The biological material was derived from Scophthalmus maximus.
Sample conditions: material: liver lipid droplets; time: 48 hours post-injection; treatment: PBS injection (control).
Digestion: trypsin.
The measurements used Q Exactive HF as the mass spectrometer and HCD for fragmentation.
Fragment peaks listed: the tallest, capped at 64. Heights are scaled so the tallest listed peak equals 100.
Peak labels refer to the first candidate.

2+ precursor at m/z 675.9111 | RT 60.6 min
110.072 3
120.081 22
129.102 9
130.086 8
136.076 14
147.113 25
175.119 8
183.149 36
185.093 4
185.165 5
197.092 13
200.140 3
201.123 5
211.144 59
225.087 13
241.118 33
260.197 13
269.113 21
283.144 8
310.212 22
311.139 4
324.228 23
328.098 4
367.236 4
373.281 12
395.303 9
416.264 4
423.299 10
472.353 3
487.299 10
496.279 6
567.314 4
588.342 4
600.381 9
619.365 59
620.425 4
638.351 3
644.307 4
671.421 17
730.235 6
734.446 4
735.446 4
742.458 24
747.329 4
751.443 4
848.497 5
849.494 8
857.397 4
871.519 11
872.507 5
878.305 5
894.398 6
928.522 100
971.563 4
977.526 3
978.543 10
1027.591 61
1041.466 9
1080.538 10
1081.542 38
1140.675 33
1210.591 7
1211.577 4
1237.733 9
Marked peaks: 175.119 is y1, 416.264 is y3, 487.299 is y4, 600.381 is y5, 671.421 is y6, 742.458 is y7, 928.522 is y9, 1027.591 is y10, 1140.675 is y11, 1237.733 is y12, 619.365 is y12²⁺, 211.144 is b2, 324.228 is b3, 423.299 is b4, 751.443 is b8, 183.149 is a2, 395.303 is a4, 310.212 is PLV internal, 367.236 is PLVG internal, 496.279 is PLVGE internal, 567.314 is PLVGEA internal
Best candidate: IPLVGEAALAQLR
Confidence: 0.99
Not ruled out: none found
Modified residues: none; Formula: C61H107N17O17; Theoretical neutral mass: 1349.8031 Da; Precursor error: +3.4 ppm; Matched intensity: 57%; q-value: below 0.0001; Precursor neutral mass: 1349.808 Da; Stretches of unproven order: G5-E6, Q11-L12